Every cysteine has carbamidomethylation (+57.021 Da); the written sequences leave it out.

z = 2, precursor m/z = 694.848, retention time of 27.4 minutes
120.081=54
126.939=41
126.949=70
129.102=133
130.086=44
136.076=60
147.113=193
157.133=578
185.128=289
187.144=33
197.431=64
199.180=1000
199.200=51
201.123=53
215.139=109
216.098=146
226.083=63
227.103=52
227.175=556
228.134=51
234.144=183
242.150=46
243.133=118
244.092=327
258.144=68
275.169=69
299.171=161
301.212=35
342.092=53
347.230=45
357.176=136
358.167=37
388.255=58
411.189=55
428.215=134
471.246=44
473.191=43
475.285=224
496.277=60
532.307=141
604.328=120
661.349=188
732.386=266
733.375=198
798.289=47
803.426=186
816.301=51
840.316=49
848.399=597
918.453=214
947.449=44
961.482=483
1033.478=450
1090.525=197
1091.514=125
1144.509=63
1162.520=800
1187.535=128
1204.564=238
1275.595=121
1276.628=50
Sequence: ILEDDAAENAISK 99%
Theoretical neutral mass: 1387.6831 Da; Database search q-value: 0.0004; Source protein: Outer dynein arm-docking complex subunit 4 (Ttc25, A0A2B4RV73); Residues whose order the peaks leave open: N9-A10
Fragment annotation: y1 = 147.113; y2 = 234.144; y3 = 347.230; y5 = 532.307; y6 = 661.349; y7 = 732.386; y8 = 803.426; y9 = 918.453; y10 = 1033.478; y11 = 1162.520; y12 = 1275.595; b2 = 227.175; b4 = 471.246; y1-18 = 129.102; y1-17 = 130.086; y11-18 = 1144.509; a2 = 199.180; internal-IS = 201.123; internal-LE-28 = 215.139; internal-EN-28 = 216.098; internal-EN-18 = 226.083; internal-LE = 243.133; internal-EN = 244.092
Looks chimeric with: ALNELDEESLQK/2 at m/z 694.85, with b2 = 185.128; y2 = 275.169; b3 = 299.171; y3 = 388.255; b4 = 428.215; y4 = 475.285; y5 = 604.328; y6 = 733.375; y7 = 848.399; y8 = 961.482; y9 = 1090.525; y10 = 1204.564

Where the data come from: The proteins underwent trypsin digestion. The spectra were recorded with HCD fragmentation.